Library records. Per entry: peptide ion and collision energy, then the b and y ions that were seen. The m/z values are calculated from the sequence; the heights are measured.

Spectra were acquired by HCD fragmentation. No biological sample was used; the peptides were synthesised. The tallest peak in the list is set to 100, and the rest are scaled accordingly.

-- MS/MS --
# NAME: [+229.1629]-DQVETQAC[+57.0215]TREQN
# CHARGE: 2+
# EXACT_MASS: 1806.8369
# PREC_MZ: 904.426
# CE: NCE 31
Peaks
{345.197, 100}(b1) {473.256, 50}(b2) {546.263, 6}(y4) {572.324, 44}(b3) {647.311, 6}(y5) {701.367, 69}(b4) {709.848, 31}(b10++) {774.370, 38}(b11++) {802.414, 25}(b5) {807.341, 12}(y6)
{838.399, 94}(b12++) {878.378, 25}(y7) {930.473, 31}(b6) {1001.510, 25}(b7) {1006.437, 12}(y8) {1107.485, 31}(y9) {1161.541, 12}(b8) {1236.527, 25}(y10) {1335.596, 6}(y11) {1463.654, 12}(y12)

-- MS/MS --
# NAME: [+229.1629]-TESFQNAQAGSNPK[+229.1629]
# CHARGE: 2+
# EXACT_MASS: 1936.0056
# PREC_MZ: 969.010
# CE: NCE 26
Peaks
{331.218, 11}(b1) {376.276, 7}(y1) {460.260, 23}(b2) {473.328, 100}(y2) {547.292, 12}(b3) {587.371, 16}(y3) {674.403, 11}(y4) {694.361, 15}(b4) {731.425, 35}(y5) {802.462, 31}(y6)
{822.419, 24}(b5) {930.521, 21}(y7) {936.462, 21}(b6) {1001.558, 18}(y8) {1007.500, 23}(b7) {1115.601, 18}(y9) {1135.558, 28}(b8) {1206.595, 25}(b9) {1243.659, 10}(y10) {1263.617, 7}(b10)
{1350.649, 12}(b11) {1390.728, 8}(y11) {1464.692, 47}(b12) {1477.760, 13}(y12) {1606.802, 4}(y13)

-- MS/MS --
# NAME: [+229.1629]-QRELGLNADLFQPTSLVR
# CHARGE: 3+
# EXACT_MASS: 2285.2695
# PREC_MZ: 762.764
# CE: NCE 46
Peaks
{120.081, 60}(imm(F)) {175.119, 48}(y1) {257.669, 8}(b2++) {274.187, 8}(y2) {322.190, 9}(b3++) {358.229, 11}(b1) {378.732, 3}(b4++) {387.271, 5}(y3) {407.243, 13}(b5++) {463.785, 8}(b6++)
{474.303, 11}(y4) {514.330, 3}(b2) {520.806, 32}(b7++) {556.325, 8}(b8++) {575.351, 11}(y5) {613.838, 100}(b9++) {643.372, 4}(b3) {670.380, 8}(b10++) {672.404, 38}(y6) {743.914, 2}(b11++)
{756.457, 3}(b4) {800.462, 8}(y7) {813.478, 7}(b5) {926.562, 4}(b6) {947.531, 7}(y8) {1040.605, 3}(b7) {1060.615, 5}(y9) {1111.642, 2}(b8) {1175.642, 2}(y10) {1226.669, 16}(b9)

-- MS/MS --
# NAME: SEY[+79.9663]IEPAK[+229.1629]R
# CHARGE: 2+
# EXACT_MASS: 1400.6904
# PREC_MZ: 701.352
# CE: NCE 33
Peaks
{175.119, 28}(y1) {217.082, 11}(b2) {350.737, 100}(y4++) {415.258, 19}(y5++) {460.112, 38}(b3) {471.800, 13}(y6++) {532.377, 4}(y2) {573.196, 12}(b4) {593.315, 42}(y7++) {603.414, 2}(y3)
{657.836, 5}(y8++) {700.467, 34}(y4) {829.509, 8}(y5) {942.593, 4}(y6) {1185.623, 3}(y7) {1227.586, 10}(b8)

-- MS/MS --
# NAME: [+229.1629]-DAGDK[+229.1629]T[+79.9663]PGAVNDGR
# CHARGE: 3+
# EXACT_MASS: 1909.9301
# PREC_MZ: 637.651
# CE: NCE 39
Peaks
{175.119, 15}(y1) {232.140, 100}(y2) {345.197, 19}(b1) {347.167, 2}(y3) {416.234, 4}(b2) {461.210, 3}(y4) {473.274, 11}(b5++) {560.279, 3}(y5) {563.781, 1}(b6++) {588.283, 36}(b4)
{631.316, 7}(y6) {640.818, 2}(b8++) {662.335, 4}(y10++) {688.337, 3}(y7) {725.871, 1}(b10++) {782.892, 3}(b11++) {783.877, 3}(y13++) {785.390, 54}(y8) {840.406, 2}(b12++) {868.916, 3}(b13++)

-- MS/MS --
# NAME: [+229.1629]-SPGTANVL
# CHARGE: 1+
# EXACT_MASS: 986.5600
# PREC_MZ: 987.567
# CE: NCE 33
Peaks
{231.170, 2}(y2) {317.202, 100}(b1) {345.213, 1}(y3) {414.255, 2}(b2) {471.276, 16}(b3) {572.324, 40}(b4) {643.361, 37}(b5) {671.372, 78}(y7) {757.404, 80}(b6) {856.473, 41}(b7)

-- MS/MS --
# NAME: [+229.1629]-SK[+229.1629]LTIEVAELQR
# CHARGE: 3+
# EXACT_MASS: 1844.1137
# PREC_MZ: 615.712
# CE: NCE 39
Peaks
{175.119, 53}(y1) {303.178, 7}(y2) {317.202, 8}(b1) {337.734, 14}(b2++) {394.276, 16}(b3++) {416.262, 27}(y3) {444.800, 42}(b4++) {501.342, 23}(b5++) {545.304, 7}(y4) {565.863, 100}(b6++)
{615.397, 26}(b7++) {616.341, 43}(y5) {650.916, 32}(b8++) {674.460, 3}(b2) {715.410, 38}(y6) {764.967, 3}(y11++) {787.544, 3}(b3) {836.008, 6}(b11++) {888.592, 5}(b4) {957.536, 15}(y8)
{1058.584, 16}(y9) {1130.719, 7}(b6) {1171.668, 10}(y10) {1300.824, 1}(b8) {1429.867, 1}(b9)

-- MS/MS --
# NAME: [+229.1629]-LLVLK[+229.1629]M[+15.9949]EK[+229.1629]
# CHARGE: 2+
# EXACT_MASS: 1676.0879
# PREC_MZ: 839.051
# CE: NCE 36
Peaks
{343.254, 100}(b1) {376.276, 82}(y1) {456.338, 92}(b2) {505.318, 31}(y2) {513.378, 9}(b5++) {555.407, 76}(b3) {561.852, 9}(y5++) {651.417, 8}(b7++) {652.354, 16}(y3) {667.928, 12}(y7++)
{668.491, 44}(b4) {1009.612, 13}(y4) {1025.749, 39}(b5) {1122.696, 25}(y5) {1221.764, 15}(y6) {1301.827, 8}(b7) {1334.848, 18}(y7)

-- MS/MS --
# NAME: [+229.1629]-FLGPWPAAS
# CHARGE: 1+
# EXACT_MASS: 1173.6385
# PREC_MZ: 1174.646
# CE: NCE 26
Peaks
{345.177, 19}(y4) {377.239, 15}(b1) {490.323, 34}(b2) {531.256, 2}(y5) {547.344, 27}(b3) {628.309, 8}(y6) {644.397, 5}(b4) {685.330, 10}(y7) {798.414, 14}(y8) {830.476, 100}(b5)
{927.529, 3}(b6) {998.566, 32}(b7) {1069.603, 48}(b8)

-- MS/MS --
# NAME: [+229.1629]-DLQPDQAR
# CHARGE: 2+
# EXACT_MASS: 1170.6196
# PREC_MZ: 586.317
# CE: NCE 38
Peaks
{175.119, 45}(y1) {246.156, 6}(y2) {345.197, 50}(b1) {374.215, 100}(y3) {458.281, 30}(b2) {489.242, 2}(y4) {683.393, 1}(b4) {714.353, 8}(y6) {798.419, 56}(b5) {827.437, 37}(y7)
{926.478, 11}(b6) {997.515, 6}(b7)

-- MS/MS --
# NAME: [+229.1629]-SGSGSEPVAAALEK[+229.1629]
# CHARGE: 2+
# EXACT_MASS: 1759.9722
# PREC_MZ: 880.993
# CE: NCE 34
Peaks
{317.202, 28}(b1) {374.224, 15}(b2) {376.276, 91}(y1) {461.256, 20}(b3) {505.318, 45}(y2) {514.321, 2}(y8++) {518.277, 16}(b4) {605.309, 29}(b5) {618.402, 36}(y3) {689.440, 36}(y4)
{734.352, 100}(b6) {760.477, 32}(y5) {930.473, 26}(b8) {1001.510, 25}(b9) {1027.635, 58}(y8) {1072.547, 20}(b10) {1143.584, 19}(b11) {1156.677, 5}(y9) {1243.710, 4}(y10) {1256.668, 9}(b12)
{1300.731, 5}(y11) {1385.711, 9}(b13) {1387.763, 2}(y12) {1444.785, 4}(y13)

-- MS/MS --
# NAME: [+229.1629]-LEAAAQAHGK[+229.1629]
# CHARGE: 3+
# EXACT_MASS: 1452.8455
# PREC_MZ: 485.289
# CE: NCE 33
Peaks
{285.682, 72}(y3++) {321.200, 18}(y4++) {343.254, 4}(b1) {376.276, 23}(y1) {385.230, 3}(y5++) {420.748, 4}(y6++) {433.297, 100}(y2) {456.267, 3}(y7++) {472.297, 7}(b2) {491.785, 3}(y8++)
{511.285, 11}(b8++) {539.796, 3}(b9++) {543.334, 16}(b3) {556.307, 5}(y9++) {570.356, 45}(y3) {614.371, 43}(b4) {641.393, 19}(y4) {685.408, 35}(b5) {769.452, 2}(y5) {813.467, 29}(b6)
{840.489, 2}(y6) {884.504, 25}(b7)